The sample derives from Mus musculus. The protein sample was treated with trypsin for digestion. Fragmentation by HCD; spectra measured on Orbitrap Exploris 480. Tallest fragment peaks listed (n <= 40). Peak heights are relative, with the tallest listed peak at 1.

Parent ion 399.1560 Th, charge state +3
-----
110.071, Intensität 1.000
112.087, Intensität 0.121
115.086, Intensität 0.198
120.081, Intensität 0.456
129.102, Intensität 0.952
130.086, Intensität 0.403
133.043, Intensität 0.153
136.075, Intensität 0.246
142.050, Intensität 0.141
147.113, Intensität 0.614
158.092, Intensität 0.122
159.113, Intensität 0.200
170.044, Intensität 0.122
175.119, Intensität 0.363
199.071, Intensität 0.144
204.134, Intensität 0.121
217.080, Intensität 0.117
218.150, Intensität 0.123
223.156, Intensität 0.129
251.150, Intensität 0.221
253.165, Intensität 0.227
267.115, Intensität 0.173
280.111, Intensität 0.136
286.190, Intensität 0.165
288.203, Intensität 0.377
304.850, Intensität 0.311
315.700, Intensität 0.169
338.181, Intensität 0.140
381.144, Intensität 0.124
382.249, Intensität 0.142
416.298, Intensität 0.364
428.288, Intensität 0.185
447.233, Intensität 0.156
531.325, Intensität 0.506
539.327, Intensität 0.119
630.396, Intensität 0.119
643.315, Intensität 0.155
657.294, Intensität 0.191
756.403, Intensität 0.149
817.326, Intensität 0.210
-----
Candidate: AC[Carbamidomethyl]FC[Carbamidomethyl]DEHTR
ID confidence: fairly high, 90%
Runners-up: nothing close
Modifications: carbamidomethylation on C2 and carbamidomethylation on C4; Molecular formula: C47H70N16O17S2; Matched intensity: 26%; Bond coverage: 3 of 8; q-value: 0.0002; Observed mass: 1194.446 Da; Order not fixed by the main ion series: A1-F3, D5-T8
Explained peaks:
  175.119 y1
  657.294 y5
  817.326 y6
  158.092 y1-NH3
  110.071 imm. H
  112.087 imm. R-NH3
  120.081 imm. F
  133.043 imm. C(cam)